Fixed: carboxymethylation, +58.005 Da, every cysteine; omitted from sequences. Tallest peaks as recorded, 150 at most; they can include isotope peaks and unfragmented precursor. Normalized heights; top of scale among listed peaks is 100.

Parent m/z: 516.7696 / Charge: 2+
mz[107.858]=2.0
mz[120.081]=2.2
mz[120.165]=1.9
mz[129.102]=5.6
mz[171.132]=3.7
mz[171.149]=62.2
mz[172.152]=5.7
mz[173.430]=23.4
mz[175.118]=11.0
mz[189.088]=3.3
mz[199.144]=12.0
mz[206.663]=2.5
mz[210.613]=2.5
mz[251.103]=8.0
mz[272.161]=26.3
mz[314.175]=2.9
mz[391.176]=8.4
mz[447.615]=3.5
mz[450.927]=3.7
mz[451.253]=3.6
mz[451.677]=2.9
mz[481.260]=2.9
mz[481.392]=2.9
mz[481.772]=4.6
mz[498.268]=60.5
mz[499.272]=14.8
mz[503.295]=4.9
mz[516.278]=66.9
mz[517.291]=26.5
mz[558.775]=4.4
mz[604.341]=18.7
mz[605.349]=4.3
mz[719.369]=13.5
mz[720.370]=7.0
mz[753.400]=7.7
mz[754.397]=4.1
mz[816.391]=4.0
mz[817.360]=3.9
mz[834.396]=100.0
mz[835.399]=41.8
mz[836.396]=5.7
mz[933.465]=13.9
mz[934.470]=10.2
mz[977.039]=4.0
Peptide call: VVDDTNITR 99%
PTMs: none
Formula: C42H73N13O17
Precursor error: -0.1 ppm
Explained intensity: 51%
From protein: Keratin, type I cytoskeletal 18 (Krt18, P05784)
Species: Mus musculus
Peaks accounted for: a2 (171.149) | a2 13C (172.152) | y1 (175.118) | b2 (199.144) | b3 (314.175) | y4 (503.295) | y5 (604.341) | y5 13C (605.349) | y6 (719.369) | y6 13C (720.370) | y7-H2O (816.391) | y7 (834.396) | y7 13C (835.399) | y7 13C2 (836.396) | y8 (933.465) | y8 13C (934.470)

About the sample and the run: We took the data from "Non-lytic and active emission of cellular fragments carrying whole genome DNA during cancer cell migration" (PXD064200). The material is from Mus musculus. Proteolytic enzyme: trypsin. MS used: Orbitrap Fusion.